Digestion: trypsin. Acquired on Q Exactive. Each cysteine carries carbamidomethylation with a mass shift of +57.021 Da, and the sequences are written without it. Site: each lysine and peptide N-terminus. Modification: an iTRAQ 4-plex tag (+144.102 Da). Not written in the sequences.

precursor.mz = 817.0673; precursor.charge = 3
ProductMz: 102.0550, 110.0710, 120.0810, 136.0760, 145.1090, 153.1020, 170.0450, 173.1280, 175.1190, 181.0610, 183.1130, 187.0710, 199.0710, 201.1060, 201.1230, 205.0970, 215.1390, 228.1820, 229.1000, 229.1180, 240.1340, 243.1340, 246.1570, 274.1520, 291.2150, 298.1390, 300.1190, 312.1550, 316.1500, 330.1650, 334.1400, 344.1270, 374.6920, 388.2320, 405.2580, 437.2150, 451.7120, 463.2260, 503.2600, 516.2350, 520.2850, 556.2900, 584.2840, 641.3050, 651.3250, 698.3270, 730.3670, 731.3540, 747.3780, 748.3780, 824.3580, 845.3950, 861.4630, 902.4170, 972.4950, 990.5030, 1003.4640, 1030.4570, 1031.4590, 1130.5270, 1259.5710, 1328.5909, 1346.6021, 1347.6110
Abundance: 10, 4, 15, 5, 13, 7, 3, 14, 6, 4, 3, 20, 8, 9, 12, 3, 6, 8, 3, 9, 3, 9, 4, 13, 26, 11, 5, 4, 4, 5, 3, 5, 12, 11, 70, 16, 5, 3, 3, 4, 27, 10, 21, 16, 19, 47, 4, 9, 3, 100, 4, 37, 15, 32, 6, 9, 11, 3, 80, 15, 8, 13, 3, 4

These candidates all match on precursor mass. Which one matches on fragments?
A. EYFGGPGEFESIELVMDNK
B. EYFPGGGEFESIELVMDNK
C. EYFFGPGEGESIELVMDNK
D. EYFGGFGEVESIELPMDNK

Answer D: EYFGGFGEVESIELPMDNK.

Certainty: secure, 99%
Assignments:
102.06  immonium E
120.08  immonium F
136.08  immonium Y
145.11  intact tag
173.13  int. SI-CO
183.11  int. SI-H2O
187.07  int. GE
201.11  int. PM-CO
201.12  int. SI
205.10  int. FG
215.14  int. IE-CO
229.10  int. PM
229.12  int. EV
243.13  int. IE
246.16  a1
274.15  b1
291.22  y1
298.14  int. VES-H2O
312.16  int. ESI-H2O
316.15  int. VES
330.17  int. ESI
334.14  int. FGE
344.13  int. PMD
374.69  y5++
388.23  y2-NH3
405.26  y2
437.22  b2
503.26  y3-NH3
520.29  y3
556.29  a3
584.28  b3
641.31  b4
651.33  y4
698.33  b5
730.37  y5-H2O
731.35  y5-NH3
748.38  y5
845.40  b6
861.46  y6
902.42  b7
972.50  y7-H2O
990.50  y7
1003.46  a8
1031.46  b8
1130.53  b9
1259.57  b10
1328.59  b11-H2O
1346.60  b11
1347.61  b11 13C